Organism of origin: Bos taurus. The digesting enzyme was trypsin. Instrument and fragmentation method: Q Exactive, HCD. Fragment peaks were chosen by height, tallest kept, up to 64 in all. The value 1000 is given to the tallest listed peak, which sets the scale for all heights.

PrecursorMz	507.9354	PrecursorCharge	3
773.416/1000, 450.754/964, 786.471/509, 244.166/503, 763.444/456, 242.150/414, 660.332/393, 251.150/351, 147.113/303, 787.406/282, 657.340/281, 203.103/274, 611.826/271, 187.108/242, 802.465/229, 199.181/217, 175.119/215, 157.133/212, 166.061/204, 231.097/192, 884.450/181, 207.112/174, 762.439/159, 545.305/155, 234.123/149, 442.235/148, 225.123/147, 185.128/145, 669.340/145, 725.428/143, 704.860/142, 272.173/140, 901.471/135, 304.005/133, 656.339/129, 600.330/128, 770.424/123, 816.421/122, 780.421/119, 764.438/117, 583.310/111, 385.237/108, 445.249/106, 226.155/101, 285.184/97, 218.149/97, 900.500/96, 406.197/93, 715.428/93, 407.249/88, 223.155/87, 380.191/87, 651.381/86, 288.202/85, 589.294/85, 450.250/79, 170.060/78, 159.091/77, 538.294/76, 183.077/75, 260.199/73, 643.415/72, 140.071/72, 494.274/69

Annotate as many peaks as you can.
- y_13-H2O++, 660.33
- y_1, 147.11
- y_12++, 611.83
- a_2, 157.13
- b_2, 185.13
- y_13++, 669.34
- y_7, 725.43
- y_14++, 704.86
- y_11++, 583.31
- y_2, 218.15

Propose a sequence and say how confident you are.
IADGPDEVHLSAVAK
Probability: 99%

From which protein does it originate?
Acyl-CoA dehydrogenase family member 11 (ACAD11, Q0P5G8), residues 753 to 767.

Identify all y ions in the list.
y1, y2, y7, y11, y12, y13 and y14.